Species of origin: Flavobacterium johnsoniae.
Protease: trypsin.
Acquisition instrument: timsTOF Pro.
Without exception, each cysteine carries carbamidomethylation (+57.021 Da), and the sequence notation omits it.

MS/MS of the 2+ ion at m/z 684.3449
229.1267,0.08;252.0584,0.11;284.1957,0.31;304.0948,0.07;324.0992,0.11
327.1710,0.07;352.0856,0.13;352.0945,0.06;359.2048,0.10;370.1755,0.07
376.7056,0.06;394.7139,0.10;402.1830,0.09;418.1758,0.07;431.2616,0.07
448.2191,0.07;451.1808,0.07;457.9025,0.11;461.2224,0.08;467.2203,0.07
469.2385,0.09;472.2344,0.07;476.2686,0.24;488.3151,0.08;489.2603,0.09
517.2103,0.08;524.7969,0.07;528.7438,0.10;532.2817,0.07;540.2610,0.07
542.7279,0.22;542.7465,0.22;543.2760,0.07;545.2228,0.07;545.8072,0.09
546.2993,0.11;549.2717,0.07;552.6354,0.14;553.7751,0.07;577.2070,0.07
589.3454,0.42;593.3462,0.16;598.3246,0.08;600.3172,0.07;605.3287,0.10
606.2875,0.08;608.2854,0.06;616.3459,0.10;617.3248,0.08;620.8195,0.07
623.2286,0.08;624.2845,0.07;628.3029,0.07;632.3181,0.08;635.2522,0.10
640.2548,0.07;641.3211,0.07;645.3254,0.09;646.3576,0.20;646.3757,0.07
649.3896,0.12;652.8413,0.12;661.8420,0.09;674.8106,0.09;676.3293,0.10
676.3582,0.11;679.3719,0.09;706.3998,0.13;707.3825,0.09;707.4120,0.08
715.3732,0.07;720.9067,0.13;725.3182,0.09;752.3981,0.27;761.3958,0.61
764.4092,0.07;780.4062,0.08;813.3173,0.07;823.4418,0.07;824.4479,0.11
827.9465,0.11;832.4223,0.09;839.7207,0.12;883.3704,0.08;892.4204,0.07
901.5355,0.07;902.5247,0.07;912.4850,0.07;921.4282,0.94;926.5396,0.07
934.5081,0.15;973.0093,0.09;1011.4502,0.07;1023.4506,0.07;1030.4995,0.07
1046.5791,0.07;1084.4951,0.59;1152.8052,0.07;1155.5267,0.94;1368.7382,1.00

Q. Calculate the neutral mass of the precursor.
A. A neutral mass of 1366.675 Da follows from (m/z − 1.00728) × 2.

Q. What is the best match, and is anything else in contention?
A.
- IVAYCDGLMVAR | 0.99

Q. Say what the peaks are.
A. {"y4": 476.2686, "y5": 589.3454, "y6": 646.3757, "y7": 761.3958, "y8": 921.4282, "y8^2": 461.2224, "y9": 1084.4951, "y9^2": 542.7465, "y10": 1155.5267, "b3": 284.1957, "b8": 892.4204, "b9": 1023.4506, "y2-NH3": 229.1267}

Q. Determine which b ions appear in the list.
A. b3, b8 and b9.

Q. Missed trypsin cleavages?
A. Zero missed sites.

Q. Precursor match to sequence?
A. The error is +1.1 ppm, given a calculated m/z of 684.3441.